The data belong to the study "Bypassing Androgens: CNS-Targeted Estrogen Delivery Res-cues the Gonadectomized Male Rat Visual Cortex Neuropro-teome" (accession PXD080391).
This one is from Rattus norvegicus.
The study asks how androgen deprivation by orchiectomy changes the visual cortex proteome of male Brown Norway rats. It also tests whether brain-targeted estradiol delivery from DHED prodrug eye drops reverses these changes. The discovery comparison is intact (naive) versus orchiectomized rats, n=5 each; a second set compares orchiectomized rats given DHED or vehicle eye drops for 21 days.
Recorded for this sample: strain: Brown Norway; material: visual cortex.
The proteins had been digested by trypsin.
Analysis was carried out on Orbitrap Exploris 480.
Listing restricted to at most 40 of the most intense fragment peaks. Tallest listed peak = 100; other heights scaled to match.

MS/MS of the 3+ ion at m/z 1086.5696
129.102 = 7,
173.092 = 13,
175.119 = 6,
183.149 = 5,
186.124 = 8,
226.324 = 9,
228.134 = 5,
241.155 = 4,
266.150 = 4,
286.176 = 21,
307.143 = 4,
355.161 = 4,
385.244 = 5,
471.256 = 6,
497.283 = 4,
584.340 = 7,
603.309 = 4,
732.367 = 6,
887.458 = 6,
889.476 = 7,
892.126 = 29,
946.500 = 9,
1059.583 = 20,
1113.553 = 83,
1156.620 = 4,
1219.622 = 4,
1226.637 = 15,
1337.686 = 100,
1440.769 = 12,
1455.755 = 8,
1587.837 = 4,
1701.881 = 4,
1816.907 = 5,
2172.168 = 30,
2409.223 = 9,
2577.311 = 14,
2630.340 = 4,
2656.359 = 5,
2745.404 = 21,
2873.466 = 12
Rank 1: TALVQAPPAPVTVTETPEPAMPSGVYRPPGAR
Estimated confidence: 90%
Formula: C145H233N39O44S | Share of listed intensity explained: 44% | Observed mass: 3256.687 Da | Order taken from the database: T1-A2, P8-A9, P10-E18, P19-M21, P22-R27, P28-A31
Assigned peaks: 173.092 [b2] | 175.119 [y1] | 266.150 [internal APP] | 286.176 [b3] | 385.244 [b4] | 497.283 [y5] | 584.340 [b6] | 1156.620 [y11] | 1337.686 [y26++] | 1455.755 [y14] | 2409.223 [y23] | 2577.311 [y25] | 2656.359 [y26-H2O] | 2745.404 [y27] | 2873.466 [y28]
Another precursor seems to contribute: AVGKDNFTLIPEGINGIEER/2 at m/z 1086.57, with 228.134 [b3] | 471.256 [b5] | 603.309 [y5] | 732.367 [b7] | 887.458 [y8] | 946.500 [b9] | 1059.583 [b10] | 1113.553 [y10] | 1226.637 [y11] | 1440.769 [y13] | 1587.837 [y14] | 1701.881 [y15] | 1816.907 [y16]